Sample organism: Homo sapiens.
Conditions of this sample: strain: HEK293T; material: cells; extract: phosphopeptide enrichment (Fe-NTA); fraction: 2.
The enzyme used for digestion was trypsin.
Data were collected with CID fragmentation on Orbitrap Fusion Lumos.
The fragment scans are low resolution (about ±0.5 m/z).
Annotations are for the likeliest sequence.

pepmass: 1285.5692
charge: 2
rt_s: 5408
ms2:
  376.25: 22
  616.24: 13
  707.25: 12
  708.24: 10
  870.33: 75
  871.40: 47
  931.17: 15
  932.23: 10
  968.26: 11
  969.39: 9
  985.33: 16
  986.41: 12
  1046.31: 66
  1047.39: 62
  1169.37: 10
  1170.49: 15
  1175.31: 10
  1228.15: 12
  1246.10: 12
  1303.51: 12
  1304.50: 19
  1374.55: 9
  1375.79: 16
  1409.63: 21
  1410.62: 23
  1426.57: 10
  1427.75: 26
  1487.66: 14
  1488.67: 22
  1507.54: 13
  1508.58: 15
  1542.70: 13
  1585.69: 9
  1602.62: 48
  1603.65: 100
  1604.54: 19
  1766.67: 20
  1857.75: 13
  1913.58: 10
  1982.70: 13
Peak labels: 870.33 [y5-98]; 1046.31 [b7]; 1602.62 [b12]; 871.40 [y5-98 isotope]; 376.25 [y1]; 985.33 [y6-98]; 1487.66 [b11]; 616.24 [b4]; 1507.54 [y10-17]; 707.25 [y4-98]; 1303.51 [b9]; 986.41 [y6-98 isotope]; 968.26 [y5]; 1426.57 [y10-98]; 1374.55 [b10]; 1585.69 [b12-17]
Likeliest peptide: [TMT6plex]-AEGEWEDQEALDYFS[Phospho]DK[TMT6plex] - very strong
Elemental formula: C105[13C]8H163N22[15N]2O42P | Mass error: -2.5 ppm | Intensity explained: 44% | Bond coverage: 7 of 16 | Observed mass: 2569.124 Da | Stretches of unproven order: A1-E4, W5-D7, Q8-E9, Y13-D16